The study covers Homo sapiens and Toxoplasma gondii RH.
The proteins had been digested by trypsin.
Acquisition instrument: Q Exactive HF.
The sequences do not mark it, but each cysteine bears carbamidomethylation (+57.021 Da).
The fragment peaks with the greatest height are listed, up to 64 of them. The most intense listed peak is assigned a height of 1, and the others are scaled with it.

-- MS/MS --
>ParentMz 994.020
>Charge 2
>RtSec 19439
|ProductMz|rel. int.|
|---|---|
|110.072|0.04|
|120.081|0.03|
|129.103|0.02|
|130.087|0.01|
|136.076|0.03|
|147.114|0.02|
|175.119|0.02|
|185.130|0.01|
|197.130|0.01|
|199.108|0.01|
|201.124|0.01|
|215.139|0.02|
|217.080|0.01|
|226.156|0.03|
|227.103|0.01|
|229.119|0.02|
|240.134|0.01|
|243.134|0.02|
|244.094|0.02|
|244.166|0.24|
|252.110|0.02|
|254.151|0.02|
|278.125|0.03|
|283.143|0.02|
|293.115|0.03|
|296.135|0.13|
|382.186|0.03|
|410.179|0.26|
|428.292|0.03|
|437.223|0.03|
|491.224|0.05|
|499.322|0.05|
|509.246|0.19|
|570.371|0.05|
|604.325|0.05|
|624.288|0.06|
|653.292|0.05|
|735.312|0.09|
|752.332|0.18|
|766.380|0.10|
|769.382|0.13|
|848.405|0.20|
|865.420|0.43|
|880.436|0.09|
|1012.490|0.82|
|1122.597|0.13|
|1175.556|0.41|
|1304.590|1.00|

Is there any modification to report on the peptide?
No modifications to list.

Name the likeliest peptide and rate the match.
1) TGHNVNELFYEIAAALPK (0.99)

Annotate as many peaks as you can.
110.072 = immonium H, 120.081 = immonium F, 129.103 = y1-H2O, 130.087 = y1-NH3, 136.076 = immonium Y, 147.114 = y1, 185.130 = int(IA), 215.139 = int(EL-CO), 226.156 = y2-H2O, 243.134 = int(EL), 244.094 = int(NE), 244.166 = y2, 252.110 = int(HN), 278.125 = b3-H2O, 293.115 = int(YE), 296.135 = b3, 382.186 = a4, 410.179 = b4, 428.292 = y4, 499.322 = y5, 509.246 = b5, 570.371 = y6, 735.312 = b7-NH3, 752.332 = b7, 848.405 = b8-NH3, 865.420 = b8, 1012.490 = b9, 1175.556 = b10, 1304.590 = b11